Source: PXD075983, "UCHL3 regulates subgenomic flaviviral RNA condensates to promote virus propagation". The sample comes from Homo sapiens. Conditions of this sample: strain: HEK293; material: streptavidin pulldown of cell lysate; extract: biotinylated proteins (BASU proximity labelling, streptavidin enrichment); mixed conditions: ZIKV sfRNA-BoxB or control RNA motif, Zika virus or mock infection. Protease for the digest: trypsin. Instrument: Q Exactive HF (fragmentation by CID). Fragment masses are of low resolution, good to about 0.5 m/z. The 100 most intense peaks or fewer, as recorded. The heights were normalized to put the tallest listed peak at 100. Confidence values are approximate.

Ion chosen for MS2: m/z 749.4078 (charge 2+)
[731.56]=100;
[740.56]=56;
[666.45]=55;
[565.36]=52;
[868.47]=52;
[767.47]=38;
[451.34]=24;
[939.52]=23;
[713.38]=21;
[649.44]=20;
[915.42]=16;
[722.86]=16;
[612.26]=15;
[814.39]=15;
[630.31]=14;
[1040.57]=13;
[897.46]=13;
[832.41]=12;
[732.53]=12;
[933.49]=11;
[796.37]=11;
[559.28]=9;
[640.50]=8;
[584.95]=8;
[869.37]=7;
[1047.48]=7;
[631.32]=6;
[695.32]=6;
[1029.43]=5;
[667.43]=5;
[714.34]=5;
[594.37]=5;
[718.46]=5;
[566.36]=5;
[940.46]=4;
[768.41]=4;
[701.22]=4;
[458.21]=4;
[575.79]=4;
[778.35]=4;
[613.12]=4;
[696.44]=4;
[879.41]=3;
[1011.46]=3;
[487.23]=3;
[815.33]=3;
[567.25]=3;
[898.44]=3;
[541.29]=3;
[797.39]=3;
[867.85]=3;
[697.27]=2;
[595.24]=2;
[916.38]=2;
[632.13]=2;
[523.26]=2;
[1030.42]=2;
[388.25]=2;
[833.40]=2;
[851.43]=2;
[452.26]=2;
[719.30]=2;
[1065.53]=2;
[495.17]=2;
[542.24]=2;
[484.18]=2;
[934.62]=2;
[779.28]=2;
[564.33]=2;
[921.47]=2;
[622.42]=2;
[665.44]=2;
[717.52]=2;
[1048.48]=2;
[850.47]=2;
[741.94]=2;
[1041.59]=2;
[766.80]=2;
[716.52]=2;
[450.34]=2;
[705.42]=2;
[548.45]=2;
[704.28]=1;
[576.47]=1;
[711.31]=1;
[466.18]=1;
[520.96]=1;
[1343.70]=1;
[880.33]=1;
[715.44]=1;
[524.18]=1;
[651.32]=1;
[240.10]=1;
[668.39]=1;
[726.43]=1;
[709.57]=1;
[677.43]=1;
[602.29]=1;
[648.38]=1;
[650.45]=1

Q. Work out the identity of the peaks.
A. y1 = 451.34 | y1+i = 452.26 | b4 = 458.21 | b5-H2O = 541.29 | b5 = 559.28 | y2 = 565.36 | y2+i = 566.36 | y8(2+) = 584.95 | b6-H2O = 612.26 | b6-H2O+i = 613.12 | b6 = 630.31 | b6+i = 631.32 | y3-NH3 or y9(2+) = 649.44 | y3 = 666.45 | y3+i = 667.43 | b7-H2O = 713.38 | b7 = 731.56 | b7+i = 732.53 | p-H2O(2+) = 740.56 | y4 = 767.47 | y4+i = 768.41 | b8-H2O = 814.39 | b8 = 832.41 | b8+i = 833.40 | y5-NH3 = 851.43 | y5 = 868.47 | y5+i = 869.37 | b9-H2O = 915.42 | b9 = 933.49 | b9+i = 934.62 | y6 = 939.52 | y6+i = 940.46 | b10-H2O = 1029.43 | y7 = 1040.57 | y7+i = 1041.59 | b10 = 1047.48 | b10+i = 1048.48

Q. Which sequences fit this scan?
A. TVEQTATTTNK(tmtpro) [firm]

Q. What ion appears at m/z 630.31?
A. m/z 630.31, ion b6, the first 6 residues (TVEQTA), charge 1+.

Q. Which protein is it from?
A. U2 small nuclear ribonucleoprotein B'' (SNRPB2, P08579), residues 112 to 122.

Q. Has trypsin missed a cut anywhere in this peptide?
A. Zero.

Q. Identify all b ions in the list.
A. b4, b5, b6, b7, b8, b9 and b10.